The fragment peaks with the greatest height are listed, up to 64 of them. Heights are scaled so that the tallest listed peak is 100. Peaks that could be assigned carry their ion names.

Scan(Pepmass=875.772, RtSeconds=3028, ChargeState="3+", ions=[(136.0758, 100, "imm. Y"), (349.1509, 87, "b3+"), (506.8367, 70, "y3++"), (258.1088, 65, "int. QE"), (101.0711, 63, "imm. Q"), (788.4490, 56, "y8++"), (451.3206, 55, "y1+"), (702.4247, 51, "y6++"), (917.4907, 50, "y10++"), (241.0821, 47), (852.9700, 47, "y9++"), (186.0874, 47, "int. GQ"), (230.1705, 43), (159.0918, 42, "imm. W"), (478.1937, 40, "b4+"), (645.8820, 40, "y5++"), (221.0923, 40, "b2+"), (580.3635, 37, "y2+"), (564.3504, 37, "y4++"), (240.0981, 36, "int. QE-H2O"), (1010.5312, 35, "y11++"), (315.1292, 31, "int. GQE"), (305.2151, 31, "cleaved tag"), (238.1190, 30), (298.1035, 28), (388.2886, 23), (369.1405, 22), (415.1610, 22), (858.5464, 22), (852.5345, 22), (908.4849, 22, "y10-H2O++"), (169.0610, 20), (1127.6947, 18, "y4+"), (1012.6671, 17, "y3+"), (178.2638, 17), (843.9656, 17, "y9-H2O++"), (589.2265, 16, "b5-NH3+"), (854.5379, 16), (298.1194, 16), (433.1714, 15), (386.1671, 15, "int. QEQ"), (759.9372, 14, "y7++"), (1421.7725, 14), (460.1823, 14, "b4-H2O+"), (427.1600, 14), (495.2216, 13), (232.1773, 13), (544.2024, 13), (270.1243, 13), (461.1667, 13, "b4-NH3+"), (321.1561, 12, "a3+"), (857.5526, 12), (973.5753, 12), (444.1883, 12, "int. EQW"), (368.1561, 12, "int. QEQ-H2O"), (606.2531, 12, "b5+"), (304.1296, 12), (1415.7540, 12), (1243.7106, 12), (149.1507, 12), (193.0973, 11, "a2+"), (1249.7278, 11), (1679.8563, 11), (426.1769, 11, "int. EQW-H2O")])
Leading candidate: YGQEQWEEGDLYDK(tmtpro)EK(tmtpro) (99%)
Modifications: a TMTpro tag on K14 and a TMTpro tag on K16
Formula: C105[13C]14H175N23[15N]4O39
Calculated monoisotopic mass: 2624.2892 Da
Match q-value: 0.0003
Source protein: Titin (Ttn, A2ASS6)
Organism: Mus musculus
Order not shown by the fragments: Y1-G2

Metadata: The sample comes from Mus musculus. Conditions of this sample: material: heart. The peptides result from digestion with trypsin. Fragment spectra were generated by HCD and measured on Orbitrap Fusion Lumos.